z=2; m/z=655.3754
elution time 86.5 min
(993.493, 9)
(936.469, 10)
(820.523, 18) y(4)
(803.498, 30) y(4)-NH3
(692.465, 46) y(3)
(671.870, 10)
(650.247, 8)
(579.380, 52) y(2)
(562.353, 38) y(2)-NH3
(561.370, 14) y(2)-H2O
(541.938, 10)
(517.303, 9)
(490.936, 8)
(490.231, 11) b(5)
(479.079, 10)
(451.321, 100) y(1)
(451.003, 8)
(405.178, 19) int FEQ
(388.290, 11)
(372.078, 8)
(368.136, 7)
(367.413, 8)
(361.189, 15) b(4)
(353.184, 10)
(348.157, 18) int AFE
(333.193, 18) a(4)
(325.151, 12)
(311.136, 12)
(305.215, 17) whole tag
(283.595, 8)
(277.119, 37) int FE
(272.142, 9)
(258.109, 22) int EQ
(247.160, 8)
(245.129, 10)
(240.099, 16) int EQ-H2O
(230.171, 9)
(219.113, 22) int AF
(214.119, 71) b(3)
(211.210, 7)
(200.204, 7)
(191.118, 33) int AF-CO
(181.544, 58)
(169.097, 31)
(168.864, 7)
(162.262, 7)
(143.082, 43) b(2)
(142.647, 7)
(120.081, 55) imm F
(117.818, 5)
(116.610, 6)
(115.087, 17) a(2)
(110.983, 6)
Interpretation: AAAFEQLQK(+304.21)
Posterior probability: 99%
Elemental formula: C53[13C]7H97N13[15N]2O17
Theoretical neutral mass: 1308.7362 Da
Precursor mass error: +0.0 ppm
Bonds covered: 7 of 8
Order not fixed by the main ion series: none

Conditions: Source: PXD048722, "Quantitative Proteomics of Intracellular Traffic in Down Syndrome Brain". Sampled organism(s): Mus musculus. Digest: trypsin. Measured on Orbitrap Fusion.